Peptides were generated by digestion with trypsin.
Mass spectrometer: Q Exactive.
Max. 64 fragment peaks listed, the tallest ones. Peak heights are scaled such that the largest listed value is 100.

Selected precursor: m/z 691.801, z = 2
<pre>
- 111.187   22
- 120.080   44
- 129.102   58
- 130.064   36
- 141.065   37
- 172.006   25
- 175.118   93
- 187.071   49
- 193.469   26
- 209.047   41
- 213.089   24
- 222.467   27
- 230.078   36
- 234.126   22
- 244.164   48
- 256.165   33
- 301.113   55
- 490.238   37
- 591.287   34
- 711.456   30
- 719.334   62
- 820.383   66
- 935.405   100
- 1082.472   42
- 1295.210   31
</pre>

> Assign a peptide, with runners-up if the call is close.
ADNFDTQTWER
How sure: 99%

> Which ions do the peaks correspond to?
y7 935.405, y1 175.118, y6 820.383, y5 719.334, b3 301.113, b2 187.071, immonium F 120.080, y8 1082.472, y3 490.238, internal-DN 230.078, y4 591.287

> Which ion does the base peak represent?
m/z 935.405 is assigned as y7, that is, the last 7 residues (DTQTWER), charge 1+.

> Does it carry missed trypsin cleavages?
No missed cleavages.

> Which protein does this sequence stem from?
Aconitate hydratase A (acnA, A0A0K2G845), residues 39 to 49.